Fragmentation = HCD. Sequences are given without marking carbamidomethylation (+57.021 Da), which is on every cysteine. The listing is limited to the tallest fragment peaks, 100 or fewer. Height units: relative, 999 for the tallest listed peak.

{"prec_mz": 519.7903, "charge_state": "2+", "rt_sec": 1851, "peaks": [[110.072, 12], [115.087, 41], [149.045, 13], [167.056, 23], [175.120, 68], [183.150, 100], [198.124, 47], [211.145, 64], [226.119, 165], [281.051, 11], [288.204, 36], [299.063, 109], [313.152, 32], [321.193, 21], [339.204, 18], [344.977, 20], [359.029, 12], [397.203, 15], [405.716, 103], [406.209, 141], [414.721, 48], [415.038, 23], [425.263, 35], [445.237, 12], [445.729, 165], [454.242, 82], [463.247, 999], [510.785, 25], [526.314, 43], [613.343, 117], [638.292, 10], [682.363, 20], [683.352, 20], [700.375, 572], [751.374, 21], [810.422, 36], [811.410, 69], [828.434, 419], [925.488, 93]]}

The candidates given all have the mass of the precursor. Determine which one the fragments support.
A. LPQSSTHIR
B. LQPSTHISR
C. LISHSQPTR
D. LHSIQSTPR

Option A.

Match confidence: 0.99
Fragment annotation: 463.247 y(8)++ | 700.375 y(6)+ | 828.434 y(7)+ | 226.119 internal PQ | 406.209 y(7)-NH3++ | 613.343 y(5)+ | 405.716 y(7)-H2O++ | 183.150 a(2)+ | 925.488 y(8)+ | 454.242 y(8)-H2O++ | 811.410 y(7)-NH3+ | 175.120 y(1)+ | 211.145 b(2)+ | 414.721 y(7)++ | 198.124 internal PQ-CO | 526.314 y(4)+ | 810.422 y(7)-H2O+ | 288.204 y(2)+ | 425.263 y(3)+ | 313.152 internal PQS | 510.785 p-H2O++ | 321.193 b(3)-H2O+ | 751.374 b(7)+ | 682.363 y(6)-H2O+ | 683.352 y(6)-NH3+ | 339.204 b(3)+ | 110.072 immonium H | 638.292 internal PQSSTH